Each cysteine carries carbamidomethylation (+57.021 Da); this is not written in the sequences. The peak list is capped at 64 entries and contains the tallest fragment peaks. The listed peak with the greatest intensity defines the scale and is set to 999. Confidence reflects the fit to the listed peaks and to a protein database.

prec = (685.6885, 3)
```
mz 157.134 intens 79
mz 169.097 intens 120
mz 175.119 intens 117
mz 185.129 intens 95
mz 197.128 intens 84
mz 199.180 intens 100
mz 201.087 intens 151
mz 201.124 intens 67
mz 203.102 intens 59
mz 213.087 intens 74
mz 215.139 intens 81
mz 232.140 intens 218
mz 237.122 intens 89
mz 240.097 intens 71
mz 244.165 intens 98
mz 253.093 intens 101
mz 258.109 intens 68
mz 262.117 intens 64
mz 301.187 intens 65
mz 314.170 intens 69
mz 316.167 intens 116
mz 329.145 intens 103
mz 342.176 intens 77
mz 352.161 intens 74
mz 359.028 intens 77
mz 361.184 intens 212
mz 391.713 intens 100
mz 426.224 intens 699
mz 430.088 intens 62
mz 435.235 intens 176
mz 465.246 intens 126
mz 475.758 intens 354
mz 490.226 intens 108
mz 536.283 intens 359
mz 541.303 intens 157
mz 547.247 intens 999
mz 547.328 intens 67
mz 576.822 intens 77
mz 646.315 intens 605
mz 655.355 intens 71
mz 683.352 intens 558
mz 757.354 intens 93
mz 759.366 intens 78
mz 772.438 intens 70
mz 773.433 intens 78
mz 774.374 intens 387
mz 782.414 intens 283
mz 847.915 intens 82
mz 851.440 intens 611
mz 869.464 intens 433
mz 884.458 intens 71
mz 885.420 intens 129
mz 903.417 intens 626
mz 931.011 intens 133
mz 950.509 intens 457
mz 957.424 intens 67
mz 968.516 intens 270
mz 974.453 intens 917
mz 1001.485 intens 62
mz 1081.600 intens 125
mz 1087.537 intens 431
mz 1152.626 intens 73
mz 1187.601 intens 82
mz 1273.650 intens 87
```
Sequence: HDVLAFVSVIAEQVGEEGR, probability 99%
PTMs: none
Monoisotopic mass: 2054.0433 Da
Explained intensity: 80%
Backbone bonds with an ion: 17 of 18
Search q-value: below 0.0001
Protein's organism: Aquifex aeolicus
Precursor neutral mass: 2054.044 Da
Stretches of unproven order: H1-D2
What each peak is:
internal LA-CO	157.134
y1	175.119
internal LA	185.129
internal AE	201.087
y2	232.140
internal EQ-H2O	240.097
b2	253.093
internal EQ	258.109
internal IAE	314.170
internal AEQ	329.145
b6²⁺	342.176
b3	352.161
y3	361.184
b7²⁺	391.713
b8-H2O²⁺	426.224
b8²⁺	435.235
b4	465.246
b9-H2O²⁺	475.758
y4	490.226
b5	536.283
b10²⁺	541.303
y5	547.247
b11²⁺	576.822
y6	646.315
a6	655.355
b6	683.352
y7-NH3	757.354
y7	774.374
b7	782.414
b8-H2O	851.440
y8	903.417
b9-H2O	950.509
y9-NH3	957.424
b9	968.516
y9	974.453
b10	1081.600
y10	1087.537
y12	1273.650

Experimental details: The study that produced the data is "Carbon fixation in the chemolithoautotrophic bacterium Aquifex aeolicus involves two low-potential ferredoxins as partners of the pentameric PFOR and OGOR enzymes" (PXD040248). The biological material was derived from Aquifex aeolicus. Sample details: strain: VF5; material: cells; medium: SME mineral medium with H2/CO2 and thiosulfate; time: late exponential phase; extract: soluble fraction. The proteins underwent trypsin digestion. Acquisition: HCD on Q Exactive.